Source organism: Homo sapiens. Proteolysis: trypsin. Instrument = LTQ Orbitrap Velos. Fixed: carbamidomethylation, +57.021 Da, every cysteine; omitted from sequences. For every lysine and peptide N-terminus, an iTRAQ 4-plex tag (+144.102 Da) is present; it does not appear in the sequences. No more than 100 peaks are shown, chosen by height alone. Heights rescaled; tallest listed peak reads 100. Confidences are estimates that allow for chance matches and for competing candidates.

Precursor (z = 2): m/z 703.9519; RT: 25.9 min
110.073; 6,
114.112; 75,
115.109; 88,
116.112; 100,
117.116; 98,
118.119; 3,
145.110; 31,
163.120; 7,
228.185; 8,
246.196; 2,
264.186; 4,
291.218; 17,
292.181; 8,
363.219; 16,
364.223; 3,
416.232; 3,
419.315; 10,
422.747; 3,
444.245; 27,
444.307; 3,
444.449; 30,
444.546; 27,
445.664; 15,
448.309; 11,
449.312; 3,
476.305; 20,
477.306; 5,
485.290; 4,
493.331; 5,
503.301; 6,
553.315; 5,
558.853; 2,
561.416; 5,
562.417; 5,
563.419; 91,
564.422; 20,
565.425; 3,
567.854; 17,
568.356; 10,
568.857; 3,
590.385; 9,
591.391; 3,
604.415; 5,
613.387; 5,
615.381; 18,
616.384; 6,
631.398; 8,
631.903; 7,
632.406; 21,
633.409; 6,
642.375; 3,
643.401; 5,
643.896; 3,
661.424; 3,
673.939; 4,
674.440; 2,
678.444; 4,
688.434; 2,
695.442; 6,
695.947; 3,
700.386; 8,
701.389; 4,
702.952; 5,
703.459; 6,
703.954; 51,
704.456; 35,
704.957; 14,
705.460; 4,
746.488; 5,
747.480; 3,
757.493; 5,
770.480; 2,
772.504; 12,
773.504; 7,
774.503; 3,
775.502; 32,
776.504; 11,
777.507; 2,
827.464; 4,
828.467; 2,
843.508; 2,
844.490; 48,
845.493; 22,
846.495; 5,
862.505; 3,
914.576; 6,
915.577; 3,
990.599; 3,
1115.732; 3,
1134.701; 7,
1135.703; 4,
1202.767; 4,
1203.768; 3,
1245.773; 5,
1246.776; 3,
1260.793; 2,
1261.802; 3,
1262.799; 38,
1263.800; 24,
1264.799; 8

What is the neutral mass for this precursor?
1405.889 Da, obtained as 2 × (m/z − 1.00728).

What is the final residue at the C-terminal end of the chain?
Lysine (K).

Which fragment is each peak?
reporter ion (114.112); reporter ion (115.109); reporter ion (116.112); reporter ion (117.116); reporter ion M+1 (118.119); whole tag (145.110); a(1) (264.186); y(1) (291.218); b(1) (292.181); b(2) (363.219); b(2) M+1 (364.223); b(6)^2 (422.747); a(3) (448.309); a(3) M+1 (449.312); b(3) (476.305); b(3) M+1 (477.306); internal PDK (485.290); b(7)^2 (558.853); y(2) (563.419); y(2) M+1 (564.422); y(2) M+2 (565.425); a(4) (604.415); b(4)-NH3 (615.381); b(4)-NH3 M+1 (616.384); b(4) (632.406); b(4) M+1 (633.409); y(3)-NH3 (661.424); y(3) (678.444); prec-NH3^2 (695.442); prec-NH3^2 M+1 (695.947); prec^2 (703.954); prec^2 M+1 (704.456); prec^2 M+2 (704.957); prec^2 M+3 (705.460); y(4)-H2O (757.493); y(4) (775.502); y(4) M+1 (776.504); y(4) M+2 (777.507); b(6)-NH3 (827.464); b(6)-NH3 M+1 (828.467); b(6) (844.490); b(6) M+1 (845.493); b(6) M+2 (846.495); y(5)-NH3 (914.576); y(5)-NH3 M+1 (915.577); y(7) (1115.732)

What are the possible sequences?
FAIRPDKK 90%